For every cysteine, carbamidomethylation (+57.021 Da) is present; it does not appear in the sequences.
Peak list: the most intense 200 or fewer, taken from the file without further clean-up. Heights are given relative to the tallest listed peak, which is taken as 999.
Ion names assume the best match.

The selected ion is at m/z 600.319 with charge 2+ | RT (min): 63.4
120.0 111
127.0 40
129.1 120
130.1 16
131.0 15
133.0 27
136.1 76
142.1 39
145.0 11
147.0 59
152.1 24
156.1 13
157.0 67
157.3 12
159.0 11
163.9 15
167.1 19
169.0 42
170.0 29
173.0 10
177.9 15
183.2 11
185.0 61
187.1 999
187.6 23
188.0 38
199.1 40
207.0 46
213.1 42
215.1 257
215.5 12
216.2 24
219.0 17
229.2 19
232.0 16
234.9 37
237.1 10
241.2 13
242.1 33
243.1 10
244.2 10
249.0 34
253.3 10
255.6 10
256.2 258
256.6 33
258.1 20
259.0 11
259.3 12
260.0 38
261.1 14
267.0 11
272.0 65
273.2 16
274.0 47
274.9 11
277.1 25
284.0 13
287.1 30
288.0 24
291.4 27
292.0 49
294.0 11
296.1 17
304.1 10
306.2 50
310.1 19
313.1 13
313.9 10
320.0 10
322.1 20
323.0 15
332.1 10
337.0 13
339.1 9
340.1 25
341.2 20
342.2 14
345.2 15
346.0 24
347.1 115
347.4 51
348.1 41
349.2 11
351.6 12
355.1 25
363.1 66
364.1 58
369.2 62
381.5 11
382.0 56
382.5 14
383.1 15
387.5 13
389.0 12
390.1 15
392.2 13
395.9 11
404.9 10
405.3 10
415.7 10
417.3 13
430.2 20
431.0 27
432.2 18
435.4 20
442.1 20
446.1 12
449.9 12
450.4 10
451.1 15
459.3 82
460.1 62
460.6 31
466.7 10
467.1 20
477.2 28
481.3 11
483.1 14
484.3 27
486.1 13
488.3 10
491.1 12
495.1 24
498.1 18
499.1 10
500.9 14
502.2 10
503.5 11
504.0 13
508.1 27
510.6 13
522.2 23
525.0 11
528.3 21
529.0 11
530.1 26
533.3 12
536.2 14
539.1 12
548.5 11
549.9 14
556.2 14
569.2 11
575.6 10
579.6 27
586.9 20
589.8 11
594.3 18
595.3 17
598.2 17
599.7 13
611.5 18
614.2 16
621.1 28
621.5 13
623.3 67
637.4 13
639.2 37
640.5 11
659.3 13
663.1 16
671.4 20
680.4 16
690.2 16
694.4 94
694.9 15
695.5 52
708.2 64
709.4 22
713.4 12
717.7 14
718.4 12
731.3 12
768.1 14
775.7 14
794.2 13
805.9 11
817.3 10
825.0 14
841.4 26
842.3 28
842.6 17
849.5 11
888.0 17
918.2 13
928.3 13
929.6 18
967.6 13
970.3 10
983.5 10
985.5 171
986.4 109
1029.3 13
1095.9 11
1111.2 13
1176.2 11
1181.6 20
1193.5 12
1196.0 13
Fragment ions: [(187.1, "a_2"), (215.1, "b_2"), (985.5, "y_9"), (129.1, "y_1-H2O"), (347.1, "y_3"), (120.0, "Imm-F"), (986.4, "y_9 13C"), (694.4, "y_6"), (136.1, "Imm-Y"), (623.3, "y_5"), (272.0, "b_3"), (147.0, "y_1"), (242.1, "y_2-H2O"), (841.4, "y_7")]
Interpretation: DVGSFAYLSIK (confidence 0.99)
Mods: none | Monoisotopic mass: 1198.6234 Da | Share of listed intensity explained: 36% | Neutral mass: 1198.623 Da | Residues whose order the peaks leave open: D1-V2, Y7-L8, S9-I10

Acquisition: Digested with trypsin. The technique used to fragment the peptides was HCD. MS2 resolution: low (0.5 m/z tolerance).